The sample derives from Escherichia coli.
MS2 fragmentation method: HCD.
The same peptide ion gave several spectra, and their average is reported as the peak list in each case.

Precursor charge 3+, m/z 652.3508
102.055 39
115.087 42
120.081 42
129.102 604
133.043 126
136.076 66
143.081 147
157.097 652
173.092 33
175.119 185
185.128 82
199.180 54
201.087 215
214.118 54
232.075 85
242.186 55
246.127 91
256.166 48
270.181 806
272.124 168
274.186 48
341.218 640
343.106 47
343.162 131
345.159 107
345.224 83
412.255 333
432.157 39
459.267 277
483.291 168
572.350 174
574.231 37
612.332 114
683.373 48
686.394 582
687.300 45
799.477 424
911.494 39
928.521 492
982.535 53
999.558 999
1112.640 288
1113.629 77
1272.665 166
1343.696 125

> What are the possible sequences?
#1 [+43.0058]-LIAAAEAC[+57.0215]IAELNLNAVR | 99%

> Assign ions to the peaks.
immonium E	102.055
int. AA-CO	115.087
a1	129.102
immonium C(cam)	133.043
int. AA	143.081
b1	157.097
int. AE-CO	173.092
y1	175.119
int. IA	185.128
int. AE	201.087
int. AAA	214.118
int. AC[+57.0215]	232.075
a2	242.186
int. IAA	256.166
b2	270.181
int. AAE	272.124
y2	274.186
b3	341.218
int. AAAE	343.162
int. AC[+57.0215]I	345.159
y3	345.224
b4	412.255
int. AEAC[+57.0215]	432.157
y4	459.267
b5	483.291
y5	572.350
b6	612.332
b7	683.373
y6	686.394
y7	799.477
y8-NH3	911.494
y8	928.521
y9-NH3	982.535
y9	999.558
y10	1112.640
y10 13C	1113.629
y11	1272.665
y12	1343.696

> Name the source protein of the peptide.
5'-methylthioadenosine/S-adenosylhomocysteine nucleosidase (mtnN, P0AF12), residues 125 to 142.

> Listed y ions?
y1, y2, y3, y4, y5, y6, y7, y8, y9, y10, y11 and y12.

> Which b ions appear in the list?
b1, b2, b3, b4, b5, b6 and b7.

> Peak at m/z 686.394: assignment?
You are looking at y6 at m/z 686.394, which corresponds to the last 6 residues (NLNAVR), charge 1+.